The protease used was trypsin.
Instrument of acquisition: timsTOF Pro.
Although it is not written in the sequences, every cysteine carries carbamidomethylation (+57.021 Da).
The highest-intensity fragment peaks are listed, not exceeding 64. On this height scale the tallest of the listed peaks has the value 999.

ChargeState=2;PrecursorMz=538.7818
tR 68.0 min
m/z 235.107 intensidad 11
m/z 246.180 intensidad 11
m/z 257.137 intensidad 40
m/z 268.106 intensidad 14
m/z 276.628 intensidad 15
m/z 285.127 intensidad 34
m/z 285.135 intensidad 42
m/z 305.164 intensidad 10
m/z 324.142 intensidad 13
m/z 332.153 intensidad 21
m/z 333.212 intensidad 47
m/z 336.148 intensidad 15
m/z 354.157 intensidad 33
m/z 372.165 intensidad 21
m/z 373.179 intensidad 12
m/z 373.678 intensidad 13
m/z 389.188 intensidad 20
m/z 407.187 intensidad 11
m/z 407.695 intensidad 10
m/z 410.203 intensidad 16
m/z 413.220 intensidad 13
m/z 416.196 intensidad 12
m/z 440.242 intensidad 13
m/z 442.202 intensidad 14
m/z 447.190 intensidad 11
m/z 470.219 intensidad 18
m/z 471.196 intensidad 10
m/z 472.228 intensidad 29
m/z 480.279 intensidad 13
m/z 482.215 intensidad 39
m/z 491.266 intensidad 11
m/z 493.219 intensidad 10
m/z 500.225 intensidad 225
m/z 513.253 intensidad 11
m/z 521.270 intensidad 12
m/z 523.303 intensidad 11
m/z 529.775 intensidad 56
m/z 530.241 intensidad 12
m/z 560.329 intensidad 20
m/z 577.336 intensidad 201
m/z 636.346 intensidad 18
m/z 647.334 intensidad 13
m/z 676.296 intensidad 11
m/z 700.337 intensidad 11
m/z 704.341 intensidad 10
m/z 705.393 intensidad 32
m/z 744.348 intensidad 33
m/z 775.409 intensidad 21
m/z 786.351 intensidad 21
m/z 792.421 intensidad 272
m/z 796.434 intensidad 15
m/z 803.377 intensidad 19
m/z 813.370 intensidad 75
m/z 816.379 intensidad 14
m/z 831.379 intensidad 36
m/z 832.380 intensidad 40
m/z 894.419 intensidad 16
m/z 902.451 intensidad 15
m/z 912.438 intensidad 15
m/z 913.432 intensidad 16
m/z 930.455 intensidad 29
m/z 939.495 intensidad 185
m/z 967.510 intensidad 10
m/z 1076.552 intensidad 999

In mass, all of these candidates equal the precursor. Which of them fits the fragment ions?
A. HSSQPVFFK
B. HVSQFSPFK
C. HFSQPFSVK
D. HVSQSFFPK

Option C: HFSQPFSVK.

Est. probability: 99%
Assignments: [(235.107, "FS internal"), (246.180, "y2+"), (257.137, "a2+"), (285.135, "b2+"), (333.212, "y3+"), (354.157, "b3-H2O+"), (372.165, "b3+"), (407.187, "b7-H2O++"), (416.196, "b7++"), (472.228, "a4+"), (480.279, "y4+"), (482.215, "b4-H2O+"), (500.225, "b4+"), (529.775, "parent-H2O++"), (577.336, "y5+"), (705.393, "y6+"), (744.348, "b6+"), (775.409, "y7-NH3+"), (792.421, "y7+"), (813.370, "b7-H2O+"), (831.379, "b7+"), (902.451, "a8+"), (912.438, "b8-H2O+"), (913.432, "b8-NH3+"), (930.455, "b8+"), (939.495, "y8+"), (1076.552, "parent+")]